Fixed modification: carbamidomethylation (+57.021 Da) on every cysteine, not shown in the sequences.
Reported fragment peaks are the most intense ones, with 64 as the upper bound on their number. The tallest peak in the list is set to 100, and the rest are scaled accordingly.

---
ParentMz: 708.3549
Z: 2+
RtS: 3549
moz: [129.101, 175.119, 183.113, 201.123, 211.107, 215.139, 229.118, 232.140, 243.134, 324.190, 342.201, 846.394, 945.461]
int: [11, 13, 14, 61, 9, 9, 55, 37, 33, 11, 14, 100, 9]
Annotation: [(846.39, "y8"), (201.12, "a2"), (229.12, "b2"), (232.14, "y2"), (243.13, "internal IE"), (342.20, "b3"), (175.12, "y1"), (324.19, "b3-H2O"), (215.14, "internal IE-CO"), (211.11, "b2-H2O"), (945.46, "y9")]
Call: EVIEVPSVESDGR - secure, 99%
Modified residues: none; Molecular formula: C59H98N16O24; Calculated monoisotopic mass: 1414.6940 Da; Error: +0.9 ppm; Backbone bonds with an ion: 6 of 12; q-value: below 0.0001; Measured neutral mass: 1414.695 Da; Residues whose order the peaks leave open: E1-V2, P6-D11

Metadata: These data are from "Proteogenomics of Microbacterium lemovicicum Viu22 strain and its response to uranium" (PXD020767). The sample was taken from Microbacterium sp. LEw-1055. Recorded for this sample: strain: Viu22. Proteolytic enzyme: trypsin. Recorded on Q Exactive HF.